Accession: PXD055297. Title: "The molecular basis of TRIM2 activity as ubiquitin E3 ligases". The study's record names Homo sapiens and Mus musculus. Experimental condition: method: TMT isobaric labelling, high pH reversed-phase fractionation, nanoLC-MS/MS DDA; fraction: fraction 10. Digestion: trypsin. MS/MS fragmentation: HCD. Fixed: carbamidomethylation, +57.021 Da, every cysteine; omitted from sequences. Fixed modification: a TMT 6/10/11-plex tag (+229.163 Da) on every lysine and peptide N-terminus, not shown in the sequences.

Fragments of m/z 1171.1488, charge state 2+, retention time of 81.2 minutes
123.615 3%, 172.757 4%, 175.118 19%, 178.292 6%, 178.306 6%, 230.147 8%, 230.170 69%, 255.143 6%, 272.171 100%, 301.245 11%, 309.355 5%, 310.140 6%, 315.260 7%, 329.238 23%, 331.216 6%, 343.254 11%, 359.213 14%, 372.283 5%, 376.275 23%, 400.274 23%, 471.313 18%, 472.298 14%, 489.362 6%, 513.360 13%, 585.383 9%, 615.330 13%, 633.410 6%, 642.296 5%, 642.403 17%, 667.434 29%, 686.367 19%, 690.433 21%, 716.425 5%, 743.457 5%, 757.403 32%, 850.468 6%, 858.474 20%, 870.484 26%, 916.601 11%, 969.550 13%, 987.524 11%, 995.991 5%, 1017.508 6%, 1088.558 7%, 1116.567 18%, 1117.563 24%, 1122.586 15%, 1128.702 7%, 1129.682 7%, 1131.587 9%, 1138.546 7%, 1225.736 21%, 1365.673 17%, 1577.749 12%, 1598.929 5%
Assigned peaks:
ion	m/z
y1 +K	376.275
y2 +I	489.362
y4 +GS	633.410
y5 +G	690.433
y7 +LI	916.601
y9 +PD	1128.702
y10 +P	1225.736
b1 +V	329.238
b2 +A	400.274
b3 +L	513.360
b4 +E	642.403
b5 +T	743.457
b6 +D	858.474
b7 +E	987.524
b8 +E	1116.567
a1	301.245
a2	372.283
internal-PPD	310.140
intact tag	230.170
b8 13C	1117.563
First choice: VALETDEEPPDLIGGSIK
Confidence in the match: confident
Mods: only the fixed ones
Theoretical neutral mass: 2340.2830 Da
Precursor mass error: +0.0 ppm
Intensity explained: 42%
Cleavages seen: 14 of 17
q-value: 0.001
Neutral mass: 2340.283 Da
Specificity: one end was not made by the enzyme